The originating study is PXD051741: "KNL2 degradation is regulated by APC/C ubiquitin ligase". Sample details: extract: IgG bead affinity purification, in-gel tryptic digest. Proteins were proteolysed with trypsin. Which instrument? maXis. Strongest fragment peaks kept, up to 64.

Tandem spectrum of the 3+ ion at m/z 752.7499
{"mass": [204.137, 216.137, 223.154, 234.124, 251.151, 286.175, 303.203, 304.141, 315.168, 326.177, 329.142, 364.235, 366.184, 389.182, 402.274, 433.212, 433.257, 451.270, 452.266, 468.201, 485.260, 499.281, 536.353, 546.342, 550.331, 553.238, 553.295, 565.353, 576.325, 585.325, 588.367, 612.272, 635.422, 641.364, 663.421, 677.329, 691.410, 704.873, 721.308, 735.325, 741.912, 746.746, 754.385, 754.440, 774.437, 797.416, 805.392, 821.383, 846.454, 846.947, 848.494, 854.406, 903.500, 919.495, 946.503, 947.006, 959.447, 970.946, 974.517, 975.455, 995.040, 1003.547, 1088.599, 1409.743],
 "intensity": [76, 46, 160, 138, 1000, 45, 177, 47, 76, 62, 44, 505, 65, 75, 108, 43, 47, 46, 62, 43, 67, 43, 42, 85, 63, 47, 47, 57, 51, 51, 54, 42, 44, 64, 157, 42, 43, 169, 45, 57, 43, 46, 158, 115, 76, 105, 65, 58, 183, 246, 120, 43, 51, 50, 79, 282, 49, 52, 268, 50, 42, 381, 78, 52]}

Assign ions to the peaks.
204.137 [y2 +GK]; 303.203 [y3 +V]; 402.274 [y4 +V]; 588.367 [y6 +SV]; 774.437 [y8 +AD]; 974.517 [y10 +EA]; 704.873 [y14++]; 797.416 [y16++ +AN]; 846.947 [y17++ +V]; 903.500 [y18++ +L]; 947.006 [y19++ +S]; 1003.547 [y20++ +L]; 251.151 [b2 +IH]; 364.235 [b3 +L]; 451.270 [b4 +S]; 663.421 [b6 +LV]; 848.494 [b8 +AN]; 585.325 [b11++ +PSH]; 741.912 [b14++ +LEA]; 286.175 [y3-NH3]; 995.040 [y20-NH3++]; 433.257 [b4-H2O]; 546.342 [b5-H2O]; 576.325 [b11-H2O++]; 223.154 [a2]; 635.422 [a6]; 746.746 [precursor-H2O+++]

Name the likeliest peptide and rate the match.
IHLSLVANPSHLEAADSVVVGK, probability 0.99

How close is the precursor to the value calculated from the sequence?
The error is +0.2 ppm, given a calculated m/z of 752.7497.

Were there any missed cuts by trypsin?
Zero missed sites.

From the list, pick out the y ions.
y2, y3, y4, y6, y8, y10, y14, y16, y17, y18, y19 and y20.

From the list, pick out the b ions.
b2, b3, b4, b6, b8, b11 and b14.